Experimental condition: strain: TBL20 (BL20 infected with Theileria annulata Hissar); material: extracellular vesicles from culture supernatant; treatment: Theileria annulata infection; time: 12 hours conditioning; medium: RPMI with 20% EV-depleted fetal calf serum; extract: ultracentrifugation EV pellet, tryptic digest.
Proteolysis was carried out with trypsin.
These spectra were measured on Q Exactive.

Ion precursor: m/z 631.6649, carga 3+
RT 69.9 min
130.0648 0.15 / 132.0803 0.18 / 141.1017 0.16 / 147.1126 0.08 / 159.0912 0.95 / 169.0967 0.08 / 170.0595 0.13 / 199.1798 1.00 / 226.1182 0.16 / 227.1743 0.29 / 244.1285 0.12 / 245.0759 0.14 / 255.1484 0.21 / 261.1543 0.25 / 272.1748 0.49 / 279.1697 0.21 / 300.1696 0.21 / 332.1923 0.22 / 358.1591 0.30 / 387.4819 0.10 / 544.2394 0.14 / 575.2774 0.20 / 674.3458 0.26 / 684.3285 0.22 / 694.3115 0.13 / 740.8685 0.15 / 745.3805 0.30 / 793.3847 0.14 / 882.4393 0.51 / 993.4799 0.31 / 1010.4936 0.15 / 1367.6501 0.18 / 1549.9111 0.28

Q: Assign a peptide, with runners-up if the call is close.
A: ILWLDEIQHAVNEANK [0.99]

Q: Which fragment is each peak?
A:
- 147.1126: y1
- 261.1543: y2
- 332.1923: y3
- 575.2774: y5
- 674.3458: y6
- 745.3805: y7
- 882.4393: y8
- 1010.4936: y9
- 1367.6501: y12
- 684.3285: y12++
- 740.8685: y13++
- 227.1743: b2
- 244.1285: y2-NH3
- 993.4799: y9-NH3
- 199.1798: a2
- 245.0759: int(DE)
- 272.1748: int(LW-CO)
- 300.1696: int(LW)
- 358.1591: int(LDE)
- 544.2394: int(WLDE)
- 159.0912: immonium W

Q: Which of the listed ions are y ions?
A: y1, y2, y3, y5, y6, y7, y8, y9, y12 and y13.

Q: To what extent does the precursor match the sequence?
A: The error is -3.3 ppm relative to the theoretical m/z of 631.6670.